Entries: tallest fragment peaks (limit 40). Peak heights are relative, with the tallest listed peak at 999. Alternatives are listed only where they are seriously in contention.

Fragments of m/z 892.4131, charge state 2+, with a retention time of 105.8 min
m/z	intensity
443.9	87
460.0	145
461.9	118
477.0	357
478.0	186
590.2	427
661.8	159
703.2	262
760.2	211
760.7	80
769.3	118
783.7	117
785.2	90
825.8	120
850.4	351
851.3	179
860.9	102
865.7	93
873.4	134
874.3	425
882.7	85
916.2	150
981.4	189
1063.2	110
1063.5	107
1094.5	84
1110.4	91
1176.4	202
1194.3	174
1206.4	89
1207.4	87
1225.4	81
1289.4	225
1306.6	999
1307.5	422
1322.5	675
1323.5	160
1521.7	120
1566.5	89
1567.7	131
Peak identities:
- 460.0: b5-H2O
- 477.0: y4
- 478.0: b5
- 590.2: y5
- 703.2: y6
- 785.2: b8-H2O
- 825.8: y15-H2O++
- 850.4: y7
- 851.3: y7 isotope
- 916.2: b9-H2O
- 981.4: y8
- 1063.2: b10-H2O
- 1094.5: y9
- 1176.4: b11-H2O
- 1194.3: b11
- 1289.4: b12-H2O
- 1306.6: y11
- 1521.7: y14
Suggested sequence: DM[Oxidation]GGTPDLMFIIDTNK
Match probability: 90%
Runners-up: DMGGTPDLM[Oxidation]FIIDTNK (prob. 5%)
Calculated mass: 1782.8168 Da
Matched intensity: 54%
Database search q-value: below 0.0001
Measured neutral mass: 1782.812 Da
Stretches of unproven order: D1-M2, G3-T5, P6-D7, D13-K16

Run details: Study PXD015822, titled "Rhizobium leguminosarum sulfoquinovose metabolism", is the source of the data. Derived from Rhizobium cf. leguminosarum. The sample: material: whole cell lysate; treatment: sulfoquinovose. Digestion: trypsin. Fragmentation: CID; instrument: LTQ Orbitrap Elite. Expect fragment mass errors of up to 0.5 m/z.